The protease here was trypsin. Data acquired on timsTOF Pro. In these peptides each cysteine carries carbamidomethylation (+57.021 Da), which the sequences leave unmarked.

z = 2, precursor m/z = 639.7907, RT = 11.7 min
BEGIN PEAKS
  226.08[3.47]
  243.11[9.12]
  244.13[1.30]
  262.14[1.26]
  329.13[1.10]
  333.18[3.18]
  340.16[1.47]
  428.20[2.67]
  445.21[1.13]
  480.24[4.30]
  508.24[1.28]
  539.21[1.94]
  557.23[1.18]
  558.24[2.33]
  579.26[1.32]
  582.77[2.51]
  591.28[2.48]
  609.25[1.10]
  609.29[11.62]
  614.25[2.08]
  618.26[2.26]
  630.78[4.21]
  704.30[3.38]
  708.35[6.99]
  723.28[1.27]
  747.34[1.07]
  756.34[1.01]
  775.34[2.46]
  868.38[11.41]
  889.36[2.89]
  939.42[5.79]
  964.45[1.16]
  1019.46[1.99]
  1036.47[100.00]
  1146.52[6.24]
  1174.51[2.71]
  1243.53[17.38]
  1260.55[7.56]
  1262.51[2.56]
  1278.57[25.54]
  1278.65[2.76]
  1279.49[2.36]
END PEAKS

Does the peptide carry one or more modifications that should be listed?
Modifications to report: none.

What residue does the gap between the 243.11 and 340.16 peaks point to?
The interval measures 97.05 and matches proline (P), residue mass 97.05.

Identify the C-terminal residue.
Lysine, symbol K.

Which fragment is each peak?
262.14 = y2; 333.18 = y3; 480.24 = y4; 609.29 = y5; 708.35 = y6; 868.38 = y7; 939.42 = y8; 1036.47 = y9; 582.77 = y10++; 243.11 = b2; 340.16 = b3; 244.13 = y2-H2O; 591.28 = y5-H2O; 1146.52 = y10-H2O; 226.08 = b2-NH3; 1278.57 = p; 428.20 = internal PACV; 704.30 = internal PACVEF

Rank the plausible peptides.
NQPACVEFADK
Assignment confidence: 99%
Close rivals: -

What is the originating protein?
Chaperone protein DnaJ (dnaJ, B2UL09), residues 367 to 377.